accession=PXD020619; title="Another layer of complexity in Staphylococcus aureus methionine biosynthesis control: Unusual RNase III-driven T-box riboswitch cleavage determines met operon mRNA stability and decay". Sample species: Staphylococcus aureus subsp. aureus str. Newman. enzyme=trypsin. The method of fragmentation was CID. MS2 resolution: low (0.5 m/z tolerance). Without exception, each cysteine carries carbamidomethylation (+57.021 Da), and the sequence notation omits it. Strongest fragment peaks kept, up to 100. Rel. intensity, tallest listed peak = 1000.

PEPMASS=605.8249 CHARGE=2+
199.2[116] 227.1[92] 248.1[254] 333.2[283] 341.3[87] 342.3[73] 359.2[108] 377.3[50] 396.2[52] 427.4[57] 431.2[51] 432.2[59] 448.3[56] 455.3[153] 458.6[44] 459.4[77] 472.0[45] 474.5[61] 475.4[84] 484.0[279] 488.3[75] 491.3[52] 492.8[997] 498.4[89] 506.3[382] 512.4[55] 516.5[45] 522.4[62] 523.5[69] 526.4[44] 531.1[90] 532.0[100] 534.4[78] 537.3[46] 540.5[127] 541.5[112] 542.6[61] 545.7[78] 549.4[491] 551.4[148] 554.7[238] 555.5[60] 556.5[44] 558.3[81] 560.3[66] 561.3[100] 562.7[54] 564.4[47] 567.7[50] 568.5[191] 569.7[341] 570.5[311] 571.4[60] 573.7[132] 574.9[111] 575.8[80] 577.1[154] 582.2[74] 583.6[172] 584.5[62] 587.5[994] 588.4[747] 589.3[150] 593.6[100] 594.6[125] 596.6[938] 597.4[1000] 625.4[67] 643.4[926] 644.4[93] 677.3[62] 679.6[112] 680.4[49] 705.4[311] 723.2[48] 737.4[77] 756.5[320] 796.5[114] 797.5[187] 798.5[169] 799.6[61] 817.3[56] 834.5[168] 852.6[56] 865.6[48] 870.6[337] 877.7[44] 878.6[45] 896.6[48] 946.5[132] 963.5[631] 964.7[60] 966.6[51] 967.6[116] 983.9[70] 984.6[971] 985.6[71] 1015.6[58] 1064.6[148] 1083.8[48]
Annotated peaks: y8²⁺ = 492.8, y8 = 984.6, parent-H2O²⁺ = 596.6, y5 = 643.4, b8 = 963.5, y9²⁺ = 549.4, y4 = 506.3, y7 = 870.6, y6 = 756.5, b6 = 705.4, b5 = 568.5, b7 = 834.5, b4 = 455.3, b5-NH3 = 551.4, b9 = 1064.6, b8-NH3 = 946.5, y9-H2O²⁺ or a5 = 540.5, a2 = 199.2, y3-H2O = 359.2, y5 iso1 = 644.4, b2 = 227.1, b3 = 341.3, y4-H2O = 488.3, y8 iso1 = 985.6, y5-H2O = 625.4, b8 iso1 = 964.7, a4 = 427.4, y7-H2O = 852.6, y8-H2O = 966.6, y3 = 377.3
Match: LLNNIHEETK - near certain
Modified residues: none
Elemental formula: C52H87N15O18
Theoretical neutral mass: 1209.6354 Da
Precursor error: -0.1 ppm
Explained intensity: 48%
Bonds covered: 9 of 9
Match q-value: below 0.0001
Source protein: Putative ABC transporter ATP-binding protein SAV2684 (SAV2684, Q99QV7)
Location: 187-196